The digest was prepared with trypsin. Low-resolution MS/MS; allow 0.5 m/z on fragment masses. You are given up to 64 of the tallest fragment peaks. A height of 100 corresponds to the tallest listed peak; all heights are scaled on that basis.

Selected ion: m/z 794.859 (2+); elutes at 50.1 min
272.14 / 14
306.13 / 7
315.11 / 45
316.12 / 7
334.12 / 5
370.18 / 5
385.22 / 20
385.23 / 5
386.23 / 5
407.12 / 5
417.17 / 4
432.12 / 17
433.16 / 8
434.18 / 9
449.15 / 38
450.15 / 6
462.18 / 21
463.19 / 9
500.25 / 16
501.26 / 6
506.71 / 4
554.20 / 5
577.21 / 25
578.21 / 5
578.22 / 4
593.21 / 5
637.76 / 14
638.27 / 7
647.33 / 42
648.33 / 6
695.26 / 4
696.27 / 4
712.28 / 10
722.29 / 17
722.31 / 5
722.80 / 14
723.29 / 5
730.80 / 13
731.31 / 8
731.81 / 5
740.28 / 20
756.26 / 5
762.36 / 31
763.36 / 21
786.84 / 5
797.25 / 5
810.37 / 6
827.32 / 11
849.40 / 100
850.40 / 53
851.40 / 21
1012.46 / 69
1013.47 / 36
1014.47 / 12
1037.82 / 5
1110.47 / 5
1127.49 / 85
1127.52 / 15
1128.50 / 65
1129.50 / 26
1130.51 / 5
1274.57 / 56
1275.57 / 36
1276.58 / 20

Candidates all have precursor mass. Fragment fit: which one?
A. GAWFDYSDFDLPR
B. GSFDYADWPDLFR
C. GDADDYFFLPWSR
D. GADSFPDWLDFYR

The peptide is GAWFDYSDFDLPR (A). Matched b and y ions: 17 for A, 5 for B, 0 for C and 3 for D.

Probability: 99%
Interpreted peaks: y7+ (849.40), y9+ (1127.49), y8+ (1012.46), y10+ (1274.57), y7+ isotope (850.40), b3+ (315.11), y5+ (647.33), y10+ isotope (1275.57), y8+ isotope (1013.47), y6+ (762.36), b5+ (577.21), b4+ (462.18), b6+ (740.28), y3+ (385.22), b6-H2O+ (722.29), y4+ (500.25), y10++ (637.76), y2+ (272.14), y11++ (730.80), b7+ (827.32), a6+ (712.28), a4+ (434.18), b4+ isotope (463.19), y5+ isotope (648.33), y4+ isotope (501.26), b5+ isotope (578.21), y9-NH3+ (1110.47), y8++ (506.71)